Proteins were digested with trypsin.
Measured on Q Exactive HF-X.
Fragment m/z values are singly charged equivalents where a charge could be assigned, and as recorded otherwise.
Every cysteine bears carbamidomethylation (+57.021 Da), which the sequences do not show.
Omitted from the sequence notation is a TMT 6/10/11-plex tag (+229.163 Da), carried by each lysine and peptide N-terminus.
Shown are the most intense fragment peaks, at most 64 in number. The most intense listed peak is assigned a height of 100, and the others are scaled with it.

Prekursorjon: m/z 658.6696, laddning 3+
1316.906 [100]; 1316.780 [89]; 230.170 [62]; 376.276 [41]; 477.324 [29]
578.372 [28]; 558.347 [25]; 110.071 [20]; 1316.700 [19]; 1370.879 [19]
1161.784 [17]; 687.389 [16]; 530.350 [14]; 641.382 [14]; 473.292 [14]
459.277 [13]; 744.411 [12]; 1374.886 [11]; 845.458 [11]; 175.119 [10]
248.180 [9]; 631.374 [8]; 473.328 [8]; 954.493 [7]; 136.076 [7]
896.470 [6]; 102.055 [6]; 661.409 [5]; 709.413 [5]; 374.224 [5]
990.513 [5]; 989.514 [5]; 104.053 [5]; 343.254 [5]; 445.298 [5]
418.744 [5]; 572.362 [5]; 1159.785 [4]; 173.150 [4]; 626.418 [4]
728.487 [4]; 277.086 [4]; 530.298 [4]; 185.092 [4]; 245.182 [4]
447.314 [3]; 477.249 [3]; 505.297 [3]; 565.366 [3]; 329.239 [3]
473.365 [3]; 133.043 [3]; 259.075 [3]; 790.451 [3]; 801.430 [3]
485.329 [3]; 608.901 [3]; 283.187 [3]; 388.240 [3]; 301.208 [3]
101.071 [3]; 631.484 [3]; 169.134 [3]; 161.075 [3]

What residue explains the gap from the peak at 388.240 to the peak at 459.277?
It works out to 71.037, which fits alanine (A) (residue mass 71.037).

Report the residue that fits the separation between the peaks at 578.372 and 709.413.
Taking the difference yields 131.041, in agreement with methionine (M), residue mass 131.040.

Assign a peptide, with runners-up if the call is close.
GTAVEGTSGM(ox)EMTTK (98%)

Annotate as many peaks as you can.
  376.276 y1
  477.324 y2
  578.372 y3
  709.413 y4
  388.240 b2
  459.277 b3
  558.347 b4
  687.389 b5
  744.411 b6
  845.458 b7
  989.514 b9
  530.350 a4
  102.055 imm(E)
  104.053 imm(M)
  230.170 intact tag
  990.513 b9 isotope

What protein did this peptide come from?
Desmoglein-3 (DSG3, P32926), residues 710 to 724.

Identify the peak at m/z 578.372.
m/z 578.372 is identified as y3, representing the last 3 residues (TTK), charge 1+.